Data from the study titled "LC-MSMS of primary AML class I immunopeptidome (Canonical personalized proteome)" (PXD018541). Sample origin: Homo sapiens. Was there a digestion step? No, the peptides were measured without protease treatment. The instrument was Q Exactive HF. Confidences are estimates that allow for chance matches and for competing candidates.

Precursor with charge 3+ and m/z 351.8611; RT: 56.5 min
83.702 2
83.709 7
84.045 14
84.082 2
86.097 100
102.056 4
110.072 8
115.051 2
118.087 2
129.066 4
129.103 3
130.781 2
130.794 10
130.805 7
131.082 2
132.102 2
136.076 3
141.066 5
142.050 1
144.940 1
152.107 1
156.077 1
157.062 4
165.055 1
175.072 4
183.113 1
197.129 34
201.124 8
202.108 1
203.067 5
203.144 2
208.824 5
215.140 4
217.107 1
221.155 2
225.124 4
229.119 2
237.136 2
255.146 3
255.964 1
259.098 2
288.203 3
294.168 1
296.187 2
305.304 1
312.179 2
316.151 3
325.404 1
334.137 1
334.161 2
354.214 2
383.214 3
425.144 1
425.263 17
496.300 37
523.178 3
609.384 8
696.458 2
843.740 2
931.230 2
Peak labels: 132.102 y1 | 288.203 y2 | 425.263 y3 | 496.300 y4 | 609.384 y5 | 201.124 b2 | 183.113 b2-H2O | 229.119 int(VE) | 294.168 int(HR) | 84.045 immonium E-H2O | 86.097 immonium L/I | 102.056 immonium E | 110.072 immonium H
Peptide call: TVEDIAHRL
Confidence in the match: very high
Runners-up: -
Calculated mass: 1052.5615 Da
Error: +0.0 ppm
Intensity explained: 56%
Backbone bonds with an ion: 6 of 8
Observed mass: 1052.561 Da
Order taken from the database: T1-V2, E3-D4